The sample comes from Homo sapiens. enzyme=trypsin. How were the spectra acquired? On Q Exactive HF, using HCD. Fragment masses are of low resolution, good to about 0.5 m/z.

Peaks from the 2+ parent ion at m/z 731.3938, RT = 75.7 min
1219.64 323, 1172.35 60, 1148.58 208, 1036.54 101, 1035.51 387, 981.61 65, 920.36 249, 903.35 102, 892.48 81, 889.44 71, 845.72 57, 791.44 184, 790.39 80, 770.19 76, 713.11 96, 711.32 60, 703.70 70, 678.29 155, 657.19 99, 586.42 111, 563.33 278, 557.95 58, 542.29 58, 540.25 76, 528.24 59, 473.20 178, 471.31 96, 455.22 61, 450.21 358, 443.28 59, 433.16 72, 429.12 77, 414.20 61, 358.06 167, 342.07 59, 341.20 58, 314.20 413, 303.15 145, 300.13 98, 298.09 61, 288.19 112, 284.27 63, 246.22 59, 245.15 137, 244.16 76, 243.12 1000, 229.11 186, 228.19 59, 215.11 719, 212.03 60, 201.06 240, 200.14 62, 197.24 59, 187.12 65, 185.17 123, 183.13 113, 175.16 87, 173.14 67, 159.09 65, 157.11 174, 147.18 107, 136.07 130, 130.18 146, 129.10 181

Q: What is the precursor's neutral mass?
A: Result 1460.773 Da; calc: (m/z − 1.00728) × 2.

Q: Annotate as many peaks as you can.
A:
mz,ion
129.10,y(1)-H2O
147.18,y(1)
215.11,a(2)
228.19,y(2)-H2O
229.11,y(2)-NH3
243.12,b(2)
303.15,y(3)
314.20,b(3)
433.16,y(4)-NH3
450.21,y(4)
542.29,b(5)
563.33,y(5)
678.29,y(6)
791.44,y(7)
920.36,y(8)
1035.51,y(9)
1036.54,y(9) iso1
1148.58,y(10)
1219.64,y(11)

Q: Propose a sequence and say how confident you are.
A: LEALDELDLFGVK (0.99)

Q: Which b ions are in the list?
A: b2, b3 and b5.

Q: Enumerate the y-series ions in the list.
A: y1, y3, y4, y5, y6, y7, y8, y9, y10 and y11.

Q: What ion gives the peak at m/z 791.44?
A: The peak at m/z 791.44 comes from y(7), that is, the last 7 residues (LDLFGVK), charge 1+.